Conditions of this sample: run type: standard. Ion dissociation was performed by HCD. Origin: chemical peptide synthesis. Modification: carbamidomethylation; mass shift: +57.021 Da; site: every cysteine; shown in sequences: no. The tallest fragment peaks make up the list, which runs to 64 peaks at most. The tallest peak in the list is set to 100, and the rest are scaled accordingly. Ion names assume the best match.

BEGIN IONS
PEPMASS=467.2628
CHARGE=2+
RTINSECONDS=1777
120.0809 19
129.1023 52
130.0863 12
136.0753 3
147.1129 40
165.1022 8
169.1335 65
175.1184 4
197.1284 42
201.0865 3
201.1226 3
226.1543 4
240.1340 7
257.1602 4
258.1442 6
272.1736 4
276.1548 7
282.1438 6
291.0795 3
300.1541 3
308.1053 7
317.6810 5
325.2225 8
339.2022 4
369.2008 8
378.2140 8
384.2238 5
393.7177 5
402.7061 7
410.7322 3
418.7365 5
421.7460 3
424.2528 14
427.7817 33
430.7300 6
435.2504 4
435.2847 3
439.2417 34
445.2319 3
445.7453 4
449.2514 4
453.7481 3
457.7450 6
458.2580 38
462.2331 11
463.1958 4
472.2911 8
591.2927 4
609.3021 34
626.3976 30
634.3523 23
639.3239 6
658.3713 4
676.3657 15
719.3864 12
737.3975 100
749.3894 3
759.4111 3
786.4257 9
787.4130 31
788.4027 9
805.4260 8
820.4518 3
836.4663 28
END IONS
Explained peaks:
147.1129 y1 +K
276.1548 y2 +E
462.2331 y3 +W
609.3021 y4 +F
737.3975 y5 +K
369.2008 y5^2+
836.4663 y6 +V
418.7365 y6^2+
197.1284 b2 +PV
325.2225 b3 +K
472.2911 b4 +F
658.3713 b5 +W
787.4130 b6 +E
129.1023 y1-H2O
130.0863 y1-NH3
258.1442 y2-H2O
591.2927 y4-H2O
719.3864 y5-H2O
169.1335 a2
458.2580 precursor-H2O^2+
463.1958 int. FWE
120.0809 F immonium
Best match: PVKFWEK
ID confidence: almost certain
Chemical formula: C47H68N10O10
Calculated monoisotopic mass: 932.5120 Da
Matched intensity: 63%
Cleavages seen: 6 of 6
Observed mass: 932.511 Da